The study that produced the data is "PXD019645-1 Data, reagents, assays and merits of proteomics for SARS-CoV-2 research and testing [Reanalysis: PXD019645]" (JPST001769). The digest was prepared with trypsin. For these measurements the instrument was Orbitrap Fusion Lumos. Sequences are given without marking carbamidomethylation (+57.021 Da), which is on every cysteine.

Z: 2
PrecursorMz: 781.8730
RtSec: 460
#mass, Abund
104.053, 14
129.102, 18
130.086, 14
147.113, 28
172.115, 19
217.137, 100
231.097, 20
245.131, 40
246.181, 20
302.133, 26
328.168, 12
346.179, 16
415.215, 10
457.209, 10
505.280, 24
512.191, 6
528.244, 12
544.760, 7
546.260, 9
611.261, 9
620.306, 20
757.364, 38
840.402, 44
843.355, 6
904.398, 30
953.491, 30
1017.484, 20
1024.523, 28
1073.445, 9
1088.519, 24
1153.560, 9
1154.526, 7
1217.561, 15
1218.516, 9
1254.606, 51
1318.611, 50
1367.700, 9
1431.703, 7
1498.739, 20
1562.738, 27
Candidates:
#1 MLTEAIM(+15.99)HDCVVK: 99%
Modified residues: oxidation on M7
Formula: C65H111N17O21S3
Error: +0.8 ppm
Matched intensity: 91%
Neutral mass: 1561.731 Da
Stretches of unproven order: C10-V11
Fragment annotation: 104.053 = imm(M), 129.102 = y1-18, 130.086 = y1-17, 147.113 = y1, 217.137 = a2, 231.097 = int(TE), 245.131 = b2, 246.181 = y2, 302.133 = int(TEA), 328.168 = b3-18, 346.179 = b3, 415.215 = int(LTEA), 457.209 = b4-18, 505.280 = y4, 512.191 = int(HDCV), 528.244 = b5-18, 544.760 = y9(2+), 546.260 = b5, 620.306 = y5, 757.364 = y6, 840.402 = y7-64, 904.398 = y7, 953.491 = y8-64, 1017.484 = y8, 1024.523 = y9-64, 1088.519 = y9, 1153.560 = y10-64, 1217.561 = y10, 1254.606 = y11-64, 1318.611 = y11, 1367.700 = y12-64, 1431.703 = y12, 1562.738 = parent